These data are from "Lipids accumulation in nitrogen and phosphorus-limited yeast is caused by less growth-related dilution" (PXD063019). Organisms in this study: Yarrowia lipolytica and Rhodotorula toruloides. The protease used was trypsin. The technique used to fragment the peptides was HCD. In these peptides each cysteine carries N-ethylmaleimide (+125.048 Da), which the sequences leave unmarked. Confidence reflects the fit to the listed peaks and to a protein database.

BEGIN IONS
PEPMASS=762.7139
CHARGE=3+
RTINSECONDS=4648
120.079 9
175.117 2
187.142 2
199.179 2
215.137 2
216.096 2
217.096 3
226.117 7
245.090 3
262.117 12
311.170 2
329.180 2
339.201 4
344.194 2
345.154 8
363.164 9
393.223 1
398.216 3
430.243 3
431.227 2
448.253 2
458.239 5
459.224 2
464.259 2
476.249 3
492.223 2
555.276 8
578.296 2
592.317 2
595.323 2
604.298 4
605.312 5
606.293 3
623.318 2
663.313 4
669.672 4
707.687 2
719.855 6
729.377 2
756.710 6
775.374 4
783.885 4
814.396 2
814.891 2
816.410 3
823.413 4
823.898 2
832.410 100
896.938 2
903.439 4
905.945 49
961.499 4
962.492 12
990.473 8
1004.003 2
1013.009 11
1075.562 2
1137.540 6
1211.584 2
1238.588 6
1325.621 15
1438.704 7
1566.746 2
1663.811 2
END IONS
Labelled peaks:
175.117 y1
393.223 y3
464.259 y4
592.317 y5
729.377 y6
816.410 y7
903.439 y8
990.473 y9
1137.540 y10
1238.588 y11
1325.621 y12
663.313 y12++
1438.704 y13
719.855 y13++
783.885 y14++
1663.811 y15
832.410 y15++
905.945 y16++
962.492 y17++
1013.009 y18++
262.117 b2
363.164 b3
476.249 b4
623.318 b5
775.374 y14-NH3++
823.413 y15-H2O++
823.898 y15-NH3++
896.938 y16-H2O++
1004.003 y18-H2O++
245.090 b2-NH3
345.154 b3-H2O
458.239 b4-H2O
459.224 b4-NH3
605.312 b5-H2O
606.293 b5-NH3
448.253 a4
595.323 a5
756.710 p-H2O+++
187.142 int(TL-CO)
215.137 int(TL)
216.096 int(NT)
226.117 int(PQ)
311.170 int(NTL-H2O)
329.180 int(NTL)
339.201 int(PQI)
120.079 imm F
Top hit: FNTLFPQISTFSSSHQAFAR, probability 99%
Elemental formula: C105H152N28O30; Calculated mass: 2285.1229 Da; Bond coverage: 17 of 19; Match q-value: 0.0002; From protein: Mannosyl-oligosaccharide glucosidase (FGENESH: predicted gene_11.256, A0A0K3CJP7); Neutral mass: 2285.120 Da; Order not shown by the fragments: F1-N2, F18-A19